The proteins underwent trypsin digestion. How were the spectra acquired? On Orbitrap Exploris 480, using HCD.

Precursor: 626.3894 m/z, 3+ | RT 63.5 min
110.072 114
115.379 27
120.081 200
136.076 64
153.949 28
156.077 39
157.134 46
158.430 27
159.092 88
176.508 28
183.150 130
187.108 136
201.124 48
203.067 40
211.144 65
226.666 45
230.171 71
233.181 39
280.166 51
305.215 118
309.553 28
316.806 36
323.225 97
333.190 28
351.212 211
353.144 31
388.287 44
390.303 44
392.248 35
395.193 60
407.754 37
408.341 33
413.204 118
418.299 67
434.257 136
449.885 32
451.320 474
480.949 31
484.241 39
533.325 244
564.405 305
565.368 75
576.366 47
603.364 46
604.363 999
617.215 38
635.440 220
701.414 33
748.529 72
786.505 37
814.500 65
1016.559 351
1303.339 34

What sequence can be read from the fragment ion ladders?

Taking the precursor at m/z 626.3894 with its charge of 3+, we get a neutral mass of 1876.146 Da.

Reading from the C-terminal end, the y series starts at water plus a proton (19.018):
y1 451.320: +432.302 = K(+304.21)
y2 564.405: +113.085 = L/I
y3 635.440: +71.035 = A
y4 748.529: +113.089 = L/I
From: last y ion; to: whole peptide (MH+); difference: 1128.62 = unidentified residues

Beginning at a proton (1.007), read the b ions from the N-terminus:
b1 434.257: +433.250 = E with the terminal +304.21
b2 533.325: +99.068 = V
b3 604.363: +71.038 = A
b4 701.414: +97.051 = P
b5 814.500: +113.086 = L/I
b7 1016.559: +202.059 = a gap that fits A + M, or D + S (order open)

From b 1016.559, y 748.529 and the neutral mass: 113.07 = L/I

The steps fix [TMTpro]-EVAPL<gap 202.059>LLALK[TMTpro], where a mass stands for residues that they leave open. I and L are not distinguished.

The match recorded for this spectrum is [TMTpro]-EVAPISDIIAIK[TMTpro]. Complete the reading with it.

202.059: SD, 202.059 by calculation
Calculated mass 1876.153 Da; observed 1876.146 Da.

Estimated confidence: firm, 99%
Assignments: int PI-28 (183.150); int IS (201.124); int SD (203.067); int PI (211.144); tag ion (305.215); int PISD (413.204); b1 (434.257); y1 (451.320); b2 (533.325); y2 (564.405); a3 (576.366); b3 (604.363); y3 (635.440); b4 (701.414); y4 (748.529); a5 (786.505); b5 (814.500); b7 (1016.559)